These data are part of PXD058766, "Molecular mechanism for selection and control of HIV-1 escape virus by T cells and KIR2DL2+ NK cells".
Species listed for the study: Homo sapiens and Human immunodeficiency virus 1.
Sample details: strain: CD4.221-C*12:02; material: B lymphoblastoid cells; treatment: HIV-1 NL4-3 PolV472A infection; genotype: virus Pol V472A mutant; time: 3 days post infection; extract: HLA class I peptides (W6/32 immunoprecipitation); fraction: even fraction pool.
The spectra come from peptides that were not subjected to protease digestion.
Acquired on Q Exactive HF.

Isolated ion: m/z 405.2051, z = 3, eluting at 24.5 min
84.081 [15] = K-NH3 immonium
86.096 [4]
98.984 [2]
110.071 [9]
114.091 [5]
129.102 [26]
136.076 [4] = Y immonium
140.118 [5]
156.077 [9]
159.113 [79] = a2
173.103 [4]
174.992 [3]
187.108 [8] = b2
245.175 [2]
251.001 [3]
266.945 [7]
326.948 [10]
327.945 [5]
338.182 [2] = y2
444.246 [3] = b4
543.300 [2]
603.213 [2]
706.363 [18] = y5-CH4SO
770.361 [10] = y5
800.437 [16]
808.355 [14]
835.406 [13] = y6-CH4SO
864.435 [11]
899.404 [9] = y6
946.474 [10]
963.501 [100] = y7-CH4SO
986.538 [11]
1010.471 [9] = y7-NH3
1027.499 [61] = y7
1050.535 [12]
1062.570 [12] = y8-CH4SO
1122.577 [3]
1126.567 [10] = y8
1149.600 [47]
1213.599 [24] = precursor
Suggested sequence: SVKEM(+15.99)RERY (confidence 99%)
PTMs: oxidation on M5
Calculated monoisotopic mass: 1212.5921 Da
Source protein: Sodium/potassium-transporting ATPase subunit alpha-1 (ATP1A1, P05023)
Location: 466-474
Species: Homo sapiens
Neutral mass: 1212.593 Da